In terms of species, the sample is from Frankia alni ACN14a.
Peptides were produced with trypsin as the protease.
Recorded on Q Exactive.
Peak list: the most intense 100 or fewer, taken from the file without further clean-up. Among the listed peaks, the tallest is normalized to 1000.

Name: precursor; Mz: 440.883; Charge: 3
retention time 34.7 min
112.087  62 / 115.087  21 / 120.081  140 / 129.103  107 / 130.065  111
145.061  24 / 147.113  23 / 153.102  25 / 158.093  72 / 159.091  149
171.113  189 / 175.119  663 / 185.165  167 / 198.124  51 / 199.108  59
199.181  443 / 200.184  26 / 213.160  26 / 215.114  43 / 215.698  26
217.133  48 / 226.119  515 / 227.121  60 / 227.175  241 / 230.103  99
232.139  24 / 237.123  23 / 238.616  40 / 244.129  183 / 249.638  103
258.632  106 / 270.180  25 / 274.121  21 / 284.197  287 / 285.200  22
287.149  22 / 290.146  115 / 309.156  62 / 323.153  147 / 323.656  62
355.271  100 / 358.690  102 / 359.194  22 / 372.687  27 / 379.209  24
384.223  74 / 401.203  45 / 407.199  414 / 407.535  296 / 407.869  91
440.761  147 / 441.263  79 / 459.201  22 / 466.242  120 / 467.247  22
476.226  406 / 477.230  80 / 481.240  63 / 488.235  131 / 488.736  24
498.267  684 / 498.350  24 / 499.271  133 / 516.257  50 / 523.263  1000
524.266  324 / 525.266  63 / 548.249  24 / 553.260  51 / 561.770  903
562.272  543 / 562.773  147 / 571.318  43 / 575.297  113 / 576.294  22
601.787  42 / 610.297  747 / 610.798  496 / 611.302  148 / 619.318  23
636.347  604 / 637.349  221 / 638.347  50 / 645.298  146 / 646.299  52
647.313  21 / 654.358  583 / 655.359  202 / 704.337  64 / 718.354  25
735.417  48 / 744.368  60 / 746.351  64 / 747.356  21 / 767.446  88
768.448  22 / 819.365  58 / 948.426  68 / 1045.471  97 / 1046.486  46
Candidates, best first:
1. TPFRDEVWDR: 99%
Modifications: none
Calculated mass: 1319.6258 Da
Explained intensity: 46%
From protein: Glucose-6-phosphate 1-dehydrogenase (zwf, Q0RH17)
Species: Frankia alni
Order taken from the database: none
What each peak is:
112.087 immonium R-NH3
120.081 immonium F
158.093 y1-NH3
159.091 immonium W
171.113 a2
175.119 y1
199.108 b2
230.103 y3-NH3++
238.616 y3++
290.146 y2
309.156 b5++
407.199 y9+++
407.535 y9+++ isotope
407.869 y9+++ 2nd isotope
459.201 y3-NH3
476.226 y3
477.230 y3 isotope
488.235 y7++
488.736 y7++ isotope
516.257 b8++
548.249 int. FRDE
553.260 y8-NH3++
561.770 y8++
562.272 y8++ isotope
562.773 y8++ 2nd isotope
575.297 y4
601.787 y9-NH3++
610.297 y9++
610.798 y9++ isotope
611.302 y9++ 2nd isotope
645.298 int. PFRDE
646.299 int. PFRDE isotope
704.337 y5
718.354 a6
744.368 int. PFRDEV
746.351 b6
747.356 b6 isotope
819.365 y6
Probable co-eluting peptide: LLGVPPER [z=2] - b2 227.175, b3 284.197, y4 498.267, y6 654.358, y7 767.446